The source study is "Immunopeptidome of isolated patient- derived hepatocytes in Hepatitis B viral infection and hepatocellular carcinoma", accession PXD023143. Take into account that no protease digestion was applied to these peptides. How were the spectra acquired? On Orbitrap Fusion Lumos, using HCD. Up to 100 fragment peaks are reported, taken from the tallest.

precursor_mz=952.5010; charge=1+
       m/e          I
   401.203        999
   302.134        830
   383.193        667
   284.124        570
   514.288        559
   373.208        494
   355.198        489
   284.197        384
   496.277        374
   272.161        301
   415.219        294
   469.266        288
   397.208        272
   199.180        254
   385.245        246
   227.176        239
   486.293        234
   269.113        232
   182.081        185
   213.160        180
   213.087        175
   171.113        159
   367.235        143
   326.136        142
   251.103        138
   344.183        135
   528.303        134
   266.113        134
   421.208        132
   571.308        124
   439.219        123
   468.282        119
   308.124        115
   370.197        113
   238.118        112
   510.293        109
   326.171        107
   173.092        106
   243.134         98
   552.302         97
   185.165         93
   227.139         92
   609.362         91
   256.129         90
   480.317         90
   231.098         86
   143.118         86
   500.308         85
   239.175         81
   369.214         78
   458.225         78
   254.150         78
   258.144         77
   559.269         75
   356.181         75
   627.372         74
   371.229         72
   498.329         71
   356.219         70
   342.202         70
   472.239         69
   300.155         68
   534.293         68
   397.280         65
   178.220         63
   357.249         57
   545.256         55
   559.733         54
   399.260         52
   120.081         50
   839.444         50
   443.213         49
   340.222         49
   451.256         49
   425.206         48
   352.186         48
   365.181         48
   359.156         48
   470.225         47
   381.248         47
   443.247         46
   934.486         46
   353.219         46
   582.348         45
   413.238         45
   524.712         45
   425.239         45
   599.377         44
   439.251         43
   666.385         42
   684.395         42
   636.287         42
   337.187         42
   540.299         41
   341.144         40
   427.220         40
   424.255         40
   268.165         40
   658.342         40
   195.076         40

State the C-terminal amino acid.
It is tyrosine (Y).

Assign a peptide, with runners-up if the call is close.
ETAVLLGSY
Match confidence: 0.99

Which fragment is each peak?
y1 182.081
y2 269.113
y3 326.136
y4 439.219
y5 552.302
b2 231.098
b3 302.134
b4 401.203
b5 514.288
b6 627.372
b7 684.395
y2-H2O 251.103
y3-H2O 308.124
y4-H2O 421.208
y5-H2O 534.293
b4-H2O 383.193
b5-H2O 496.277
b6-H2O 609.362
b7-H2O 666.385
a4 373.208
a5 486.293
a6 599.377
precursor-H2O 934.486
int TAV-H2O 254.150
int LGS 258.144
int TAV 272.161
int AVL 284.197
int LLGS 371.229
int TAVL 385.245
int AVLL 397.280

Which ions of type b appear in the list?
b2, b3, b4, b5, b6 and b7.

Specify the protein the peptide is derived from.
Ezrin (EZR, P15311), residues 120 to 128.